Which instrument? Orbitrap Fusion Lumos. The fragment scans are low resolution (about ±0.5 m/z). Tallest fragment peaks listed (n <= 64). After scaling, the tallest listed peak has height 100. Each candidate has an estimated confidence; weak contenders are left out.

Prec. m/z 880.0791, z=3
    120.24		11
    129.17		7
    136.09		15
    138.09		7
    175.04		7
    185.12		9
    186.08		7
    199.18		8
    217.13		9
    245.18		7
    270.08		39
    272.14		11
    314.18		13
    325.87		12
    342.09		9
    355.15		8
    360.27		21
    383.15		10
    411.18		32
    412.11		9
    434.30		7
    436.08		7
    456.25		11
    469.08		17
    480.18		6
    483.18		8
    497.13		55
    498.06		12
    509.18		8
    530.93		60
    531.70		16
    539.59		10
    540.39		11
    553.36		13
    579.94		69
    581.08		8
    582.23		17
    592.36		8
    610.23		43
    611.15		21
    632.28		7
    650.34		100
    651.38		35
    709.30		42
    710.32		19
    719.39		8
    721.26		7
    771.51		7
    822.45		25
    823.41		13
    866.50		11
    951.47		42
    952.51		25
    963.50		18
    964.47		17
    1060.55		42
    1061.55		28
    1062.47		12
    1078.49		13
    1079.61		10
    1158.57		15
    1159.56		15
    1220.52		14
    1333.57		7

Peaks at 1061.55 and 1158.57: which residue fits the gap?
The gap equals 97.02 and corresponds to proline (P), which has a residue mass of 97.05.

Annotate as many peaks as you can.
175.04 y1, 272.14 y2, 456.25 y4, 553.36 y5, 650.34 y6, 325.87 y6 2+, 964.47 y8, 1061.55 y9, 1158.57 y10, 579.94 y10 2+, 497.13 b4, 610.23 b5, 709.30 b6, 355.15 b6 2+, 822.45 b7, 951.47 b8, 1220.52 b11, 1333.57 b12, 632.28 y6-H2O, 719.39 y7-H3PO4, 866.50 y8-H3PO4, 963.50 y9-H3PO4, 1060.55 y10-H3PO4, 530.93 y10-H3PO4 2+, 342.09 b3-H2O, 480.18 b4-NH3, 592.36 b5-H2O, 360.27 b3 or y7-H3PO4 2+, 120.24 F immonium, 498.06 b4 M+1, 611.15 b5 M+1, 651.38 y6 M+1, 710.32 b6 M+1, 823.41 b7 M+1, 952.51 b8 M+1, 1062.47 y9 M+1

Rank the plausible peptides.
DDEHIVLEPGDLFPPFS(+79.97)PPPSPR
Estimated confidence: secure, 99%

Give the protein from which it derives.
Transmembrane protein 94 (Tmem94, Q7TSH8), residues 205 to 227.

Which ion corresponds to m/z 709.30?
Identity of m/z 709.30: b6 - the first 6 residues (DDEHIV), charge 1+.

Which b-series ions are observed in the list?
b4, b5, b6, b7, b8, b11 and b12.